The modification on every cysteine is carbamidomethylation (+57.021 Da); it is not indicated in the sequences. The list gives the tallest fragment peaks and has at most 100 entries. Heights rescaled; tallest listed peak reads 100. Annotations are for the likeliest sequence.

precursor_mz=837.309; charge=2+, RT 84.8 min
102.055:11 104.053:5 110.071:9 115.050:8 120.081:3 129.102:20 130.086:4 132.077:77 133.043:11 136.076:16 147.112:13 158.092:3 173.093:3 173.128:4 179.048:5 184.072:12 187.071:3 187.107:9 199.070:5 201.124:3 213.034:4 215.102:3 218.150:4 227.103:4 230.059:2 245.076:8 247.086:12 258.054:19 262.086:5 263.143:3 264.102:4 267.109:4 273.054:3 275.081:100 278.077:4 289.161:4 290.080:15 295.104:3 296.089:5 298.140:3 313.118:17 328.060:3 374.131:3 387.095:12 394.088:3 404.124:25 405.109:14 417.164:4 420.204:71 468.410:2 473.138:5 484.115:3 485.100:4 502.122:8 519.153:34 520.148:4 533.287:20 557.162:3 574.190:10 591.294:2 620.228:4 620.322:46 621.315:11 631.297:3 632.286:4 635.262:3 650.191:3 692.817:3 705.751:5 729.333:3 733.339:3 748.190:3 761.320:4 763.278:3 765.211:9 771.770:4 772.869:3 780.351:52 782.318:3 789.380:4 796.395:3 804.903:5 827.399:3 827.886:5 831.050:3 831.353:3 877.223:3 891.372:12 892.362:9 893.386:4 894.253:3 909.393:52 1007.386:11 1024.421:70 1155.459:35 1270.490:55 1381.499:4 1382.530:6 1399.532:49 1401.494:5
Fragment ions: {"y2": 264.102, "y3": 420.204, "y4": 533.287, "y5": 620.322, "y6": 780.351, "y7": 909.393, "y8": 1024.421, "y9": 1155.459, "y10": 1270.490, "y11": 1399.532, "b2": 275.081, "b3": 404.124, "b4": 519.153, "b5": 650.191, "y7-NH3": 892.362, "y8-NH3": 1007.386, "y12-NH3²⁺": 771.770, "b2-NH3": 258.054, "b3-NH3": 387.095, "b4-NH3": 502.122, "b6-NH3": 748.190, "a2": 247.086, "internal SI-CO": 173.128, "internal SI": 201.124, "internal ED": 245.076, "internal CE-CO": 262.086, "internal CE": 290.080, "internal CED": 405.109, "Imm-E": 102.055, "Imm-M": 104.053, "Imm-C(cam)": 133.043}
Best candidate: NCEDMDECSIRNM (confidence 99%)
Modifications: only the fixed ones | Monoisotopic mass: 1672.5950 Da | Explained intensity: 65% | Bond coverage: 10 of 12 | Source protein: Fibrillin-1 (FBN1, P35555) | Protein positions: 569-581 | Species: Homo sapiens | Neutral mass: 1672.603 Da | Order not fixed by the main ion series: N1-C2, N12-M13

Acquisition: Origin (species): Homo sapiens. The sample: material: colorectal tissue, microdissected cells (FFPE); clinical group: cancer. How were the ions fragmented? By HCD.